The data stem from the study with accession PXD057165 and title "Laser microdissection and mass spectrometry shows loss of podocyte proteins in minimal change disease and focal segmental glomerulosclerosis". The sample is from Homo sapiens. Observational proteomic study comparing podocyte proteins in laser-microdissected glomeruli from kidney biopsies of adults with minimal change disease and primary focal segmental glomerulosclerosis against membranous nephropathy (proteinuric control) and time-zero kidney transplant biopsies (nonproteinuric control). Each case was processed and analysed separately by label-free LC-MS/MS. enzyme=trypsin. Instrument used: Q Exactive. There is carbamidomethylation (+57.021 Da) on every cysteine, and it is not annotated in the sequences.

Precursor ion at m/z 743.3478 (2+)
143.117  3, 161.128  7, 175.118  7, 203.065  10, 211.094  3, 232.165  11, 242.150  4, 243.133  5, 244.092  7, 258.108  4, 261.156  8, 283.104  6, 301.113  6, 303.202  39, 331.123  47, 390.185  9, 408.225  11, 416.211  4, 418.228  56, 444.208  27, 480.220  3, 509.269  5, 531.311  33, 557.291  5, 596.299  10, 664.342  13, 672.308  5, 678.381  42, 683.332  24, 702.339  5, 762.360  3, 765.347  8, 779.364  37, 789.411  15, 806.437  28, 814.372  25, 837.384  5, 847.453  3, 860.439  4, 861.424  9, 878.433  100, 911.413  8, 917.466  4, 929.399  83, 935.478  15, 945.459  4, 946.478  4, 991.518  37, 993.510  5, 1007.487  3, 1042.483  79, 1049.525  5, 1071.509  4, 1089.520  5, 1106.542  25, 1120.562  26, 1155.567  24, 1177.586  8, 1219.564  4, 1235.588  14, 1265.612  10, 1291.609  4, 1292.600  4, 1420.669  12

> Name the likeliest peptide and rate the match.
SDQLLDMSSTFNK
How sure: 99%

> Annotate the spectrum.
| m/z | ion |
|---|---|
| 203.065 | b2 |
| 261.156 | y2 |
| 331.123 | b3 |
| 408.225 | y3 |
| 416.211 | a4 |
| 444.208 | b4 |
| 509.269 | y4 |
| 557.291 | b5 |
| 596.299 | y5 |
| 683.332 | y6 |
| 814.372 | y7 |
| 929.399 | y8 |
| 1042.483 | y9 |
| 1155.567 | y10 |
| 1265.612 | y11-H2O |

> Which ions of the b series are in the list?
b2, b3, b4 and b5.